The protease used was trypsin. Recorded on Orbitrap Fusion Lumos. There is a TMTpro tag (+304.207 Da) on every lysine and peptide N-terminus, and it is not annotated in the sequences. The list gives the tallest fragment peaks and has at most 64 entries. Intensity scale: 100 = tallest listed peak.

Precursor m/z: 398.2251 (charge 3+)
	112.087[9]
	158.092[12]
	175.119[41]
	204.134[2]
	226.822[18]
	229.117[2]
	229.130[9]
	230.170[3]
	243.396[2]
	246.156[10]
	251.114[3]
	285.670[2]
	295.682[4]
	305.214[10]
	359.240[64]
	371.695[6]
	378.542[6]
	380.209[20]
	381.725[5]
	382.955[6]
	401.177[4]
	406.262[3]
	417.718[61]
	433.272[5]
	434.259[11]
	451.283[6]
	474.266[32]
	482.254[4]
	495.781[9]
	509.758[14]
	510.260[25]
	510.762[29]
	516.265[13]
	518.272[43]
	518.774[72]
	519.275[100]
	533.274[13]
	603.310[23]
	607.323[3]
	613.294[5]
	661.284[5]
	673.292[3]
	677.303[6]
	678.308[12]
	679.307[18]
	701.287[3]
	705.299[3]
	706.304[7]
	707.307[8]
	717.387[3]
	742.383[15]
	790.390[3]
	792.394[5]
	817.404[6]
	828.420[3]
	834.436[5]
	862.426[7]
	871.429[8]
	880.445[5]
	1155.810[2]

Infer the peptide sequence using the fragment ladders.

From precursor m/z 398.2251 and charge 3+, the neutral mass comes to 1191.653 Da.

The y series is read from the C-terminus and starts from water plus a proton (19.018):
y1 175.119: +156.101 = R
y2 246.156: +71.037 = A
y3 359.240: +113.084 = L/I
y4 474.266: +115.026 = D
y5 603.310: +129.044 = E
What remains between the final y ion and the whole peptide (MH+)? 589.35 = a gap that may be E + R, or V + W, after taking off the terminal +304.21 (this step gives no order)

From these steps alone: <gap 589.35>EDLAR. Any L could be I.

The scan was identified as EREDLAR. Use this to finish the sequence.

(+304.21)-ER weighs 589.351, for the gap of 589.35.
Its calculated mass is 1191.653 Da, and the precursor gives 1191.653.

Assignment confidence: near certain
Peak assignments: 175.119: y1, 246.156: y2, 359.240: y3, 474.266: y4, 603.310: y5, 380.209: y6 2+, 434.259: b1, 295.682: b2 2+, 417.718: b4 2+, 158.092: y1-NH3, 229.130: y2-NH3, 742.383: y6-NH3, 371.695: y6-NH3 2+, 817.404: b4-NH3, 406.262: a1, 401.177: int RED, 112.087: imm R-NH3, 305.214: tag ion